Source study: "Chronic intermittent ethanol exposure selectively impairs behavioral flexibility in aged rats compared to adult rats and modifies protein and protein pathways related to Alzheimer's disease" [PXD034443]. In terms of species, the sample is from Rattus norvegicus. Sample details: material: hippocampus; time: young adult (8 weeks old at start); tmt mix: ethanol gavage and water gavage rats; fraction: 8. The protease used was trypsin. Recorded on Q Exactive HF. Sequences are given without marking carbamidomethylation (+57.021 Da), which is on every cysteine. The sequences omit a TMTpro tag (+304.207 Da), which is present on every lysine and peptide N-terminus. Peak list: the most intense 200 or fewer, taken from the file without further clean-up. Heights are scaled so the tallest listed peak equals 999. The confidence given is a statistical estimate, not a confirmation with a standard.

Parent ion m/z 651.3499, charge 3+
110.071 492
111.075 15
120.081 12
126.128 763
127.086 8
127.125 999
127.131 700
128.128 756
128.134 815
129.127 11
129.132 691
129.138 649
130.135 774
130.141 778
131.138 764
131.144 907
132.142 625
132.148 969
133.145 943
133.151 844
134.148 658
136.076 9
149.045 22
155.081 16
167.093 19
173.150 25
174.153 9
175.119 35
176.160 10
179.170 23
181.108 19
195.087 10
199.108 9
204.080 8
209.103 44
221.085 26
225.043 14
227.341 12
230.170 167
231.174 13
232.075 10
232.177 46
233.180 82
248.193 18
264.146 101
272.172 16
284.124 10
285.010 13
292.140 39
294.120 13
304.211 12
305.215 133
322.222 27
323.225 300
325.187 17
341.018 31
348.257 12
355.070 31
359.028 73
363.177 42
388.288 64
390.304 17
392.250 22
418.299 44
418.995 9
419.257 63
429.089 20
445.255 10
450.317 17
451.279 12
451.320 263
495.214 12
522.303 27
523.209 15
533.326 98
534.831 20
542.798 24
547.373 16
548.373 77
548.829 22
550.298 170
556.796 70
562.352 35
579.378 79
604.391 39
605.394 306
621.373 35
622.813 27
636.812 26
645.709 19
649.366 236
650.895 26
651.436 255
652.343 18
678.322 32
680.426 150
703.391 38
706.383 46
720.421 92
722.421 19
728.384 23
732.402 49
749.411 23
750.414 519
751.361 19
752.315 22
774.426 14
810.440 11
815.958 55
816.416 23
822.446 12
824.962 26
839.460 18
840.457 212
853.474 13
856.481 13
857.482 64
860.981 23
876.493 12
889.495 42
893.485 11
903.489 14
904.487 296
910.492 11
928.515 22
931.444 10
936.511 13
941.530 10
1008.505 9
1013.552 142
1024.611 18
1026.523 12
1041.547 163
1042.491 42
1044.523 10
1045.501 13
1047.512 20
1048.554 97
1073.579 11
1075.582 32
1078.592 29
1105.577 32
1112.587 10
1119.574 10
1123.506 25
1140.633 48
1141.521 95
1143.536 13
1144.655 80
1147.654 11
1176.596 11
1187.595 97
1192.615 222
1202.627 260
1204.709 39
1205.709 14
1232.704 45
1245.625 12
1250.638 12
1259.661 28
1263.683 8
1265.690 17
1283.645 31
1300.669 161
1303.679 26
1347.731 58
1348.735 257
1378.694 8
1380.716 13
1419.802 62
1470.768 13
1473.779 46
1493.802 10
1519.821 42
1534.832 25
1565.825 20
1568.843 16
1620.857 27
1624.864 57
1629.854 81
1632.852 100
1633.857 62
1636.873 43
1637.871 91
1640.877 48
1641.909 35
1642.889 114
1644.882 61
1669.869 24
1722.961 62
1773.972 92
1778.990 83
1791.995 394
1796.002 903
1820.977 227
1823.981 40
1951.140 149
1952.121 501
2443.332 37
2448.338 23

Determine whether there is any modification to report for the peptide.
None to report.

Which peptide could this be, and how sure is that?
NMVTPGHACTQK (firm)

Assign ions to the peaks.
imm(H) (110.071), imm(H) isotope (111.075), reporter (126.128), reporter (127.125), reporter (127.131), reporter (128.128), reporter (128.134), reporter (129.127), reporter (129.132), reporter (129.138), reporter (130.135), reporter (130.141), reporter (131.138), reporter (131.144), reporter (132.142), reporter (132.148), reporter (133.145), reporter (133.151), reporter (134.148), int PGH (292.140), whole tag (305.215), int PGHA (363.177), b1 (419.257), y1 (451.320), a2 (522.303), int PGHAC (523.209), b2 (550.298), b8^2+ (556.796), y2-NH3 (562.352), y2 (579.378), a3 (621.373), b9^2+ (636.812), b3 (649.366), y3 (680.426), a4 (722.421), b4-H2O (732.402), b4 (750.414), b11^2+ (751.361), y4-H2O (822.446), y4 (840.457), a6 (876.493), y5-H2O (893.485), b6 (904.487), a7 (1013.552), b7 (1041.547), y6 (1048.554), y7 (1105.577), b8 (1112.587), y8 (1202.627), y9 (1303.679)

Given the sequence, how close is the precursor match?
Since the calculated m/z is 651.3494, the error works out to +0.7 ppm.

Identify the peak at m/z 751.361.
The peak at m/z 751.361 is assigned to b11^2+, which represents the first 11 residues (NMVTPGHACTQ), charge 2+.

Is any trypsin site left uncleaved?
Missed sites: 0.